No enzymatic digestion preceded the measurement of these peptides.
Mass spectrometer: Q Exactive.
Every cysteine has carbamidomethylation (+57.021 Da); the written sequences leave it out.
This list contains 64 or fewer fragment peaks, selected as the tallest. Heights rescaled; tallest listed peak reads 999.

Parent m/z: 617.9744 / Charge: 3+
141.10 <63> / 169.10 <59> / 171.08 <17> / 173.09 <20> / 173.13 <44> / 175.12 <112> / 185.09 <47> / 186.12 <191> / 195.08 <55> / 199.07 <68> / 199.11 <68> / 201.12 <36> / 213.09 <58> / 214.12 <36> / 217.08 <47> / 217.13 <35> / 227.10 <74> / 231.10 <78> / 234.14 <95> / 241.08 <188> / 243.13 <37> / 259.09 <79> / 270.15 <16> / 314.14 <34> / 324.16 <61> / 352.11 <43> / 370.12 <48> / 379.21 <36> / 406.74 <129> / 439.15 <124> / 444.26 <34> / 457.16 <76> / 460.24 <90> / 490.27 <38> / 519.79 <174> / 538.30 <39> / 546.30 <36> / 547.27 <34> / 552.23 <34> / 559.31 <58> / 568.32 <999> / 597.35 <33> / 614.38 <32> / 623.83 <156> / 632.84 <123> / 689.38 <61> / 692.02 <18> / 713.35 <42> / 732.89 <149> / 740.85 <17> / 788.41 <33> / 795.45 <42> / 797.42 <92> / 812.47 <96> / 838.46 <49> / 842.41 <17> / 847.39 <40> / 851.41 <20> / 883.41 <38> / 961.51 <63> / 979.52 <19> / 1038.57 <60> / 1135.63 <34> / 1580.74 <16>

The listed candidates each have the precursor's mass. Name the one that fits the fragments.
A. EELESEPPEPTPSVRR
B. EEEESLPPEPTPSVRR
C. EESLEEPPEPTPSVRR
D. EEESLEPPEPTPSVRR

Candidate D.

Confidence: 99%
Peaks accounted for:
173.13,internal SL-CO
175.12,y(1)
185.09,internal PS
199.07,internal ES-H2O
199.11,internal PT
201.12,internal SL
217.08,internal ES
227.10,internal EP
231.10,a(2)
241.08,b(2)-H2O
243.13,internal LE
259.09,b(2)
324.16,internal EPP
370.12,b(3)-H2O
406.74,y(7)++
457.16,b(4)-H2O
519.79,y(9)++
559.31,y(10)-H2O++
568.32,y(10)++
597.35,y(5)-NH3
614.38,y(5)
623.83,y(11)-H2O++
632.84,y(11)++
689.38,y(12)++
732.89,y(13)++
788.41,y(14)-H2O++
795.45,y(7)-NH3
797.42,y(14)++
812.47,y(7)
1038.57,y(9)
1135.63,y(10)